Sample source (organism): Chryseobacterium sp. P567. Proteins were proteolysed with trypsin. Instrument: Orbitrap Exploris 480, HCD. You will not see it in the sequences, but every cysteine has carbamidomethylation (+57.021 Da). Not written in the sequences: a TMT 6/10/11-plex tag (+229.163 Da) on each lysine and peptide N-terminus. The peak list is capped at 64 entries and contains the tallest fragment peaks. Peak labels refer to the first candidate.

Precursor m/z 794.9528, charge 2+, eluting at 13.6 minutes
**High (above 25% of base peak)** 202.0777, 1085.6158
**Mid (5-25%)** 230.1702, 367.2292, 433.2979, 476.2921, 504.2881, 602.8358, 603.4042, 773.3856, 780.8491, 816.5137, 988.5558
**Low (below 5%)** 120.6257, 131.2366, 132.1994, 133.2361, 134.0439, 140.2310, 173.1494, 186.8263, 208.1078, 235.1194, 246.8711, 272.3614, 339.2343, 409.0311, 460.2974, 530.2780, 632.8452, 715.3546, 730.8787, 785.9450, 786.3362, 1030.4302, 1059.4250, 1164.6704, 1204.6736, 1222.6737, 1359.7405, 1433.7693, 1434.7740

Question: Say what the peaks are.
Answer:
  433.2979 y2 +GK
  603.4042 y4 +GI
  816.5137 y6 +NV
  988.5558 y8 +GD
  1085.6158 y9 +P
  1222.6737 y10 +H
  367.2292 b1 +H
  504.2881 b2 +H
  773.3856 b5 +PGD
  1204.6736 y10-H2O
  602.8358 y10-H2O 2+
  339.2343 a1
  476.2921 a2
  785.9450 p-H2O 2+
  235.1194 int(HP)
  230.1702 tag ion

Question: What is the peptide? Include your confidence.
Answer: HHPGDNVGIGK
Reliability: 0.99

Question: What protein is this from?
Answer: Large ribosomal subunit protein bL27 (rpmA, A0A0N0IWM7, Chryseobacterium indologenes), residues 45 to 55.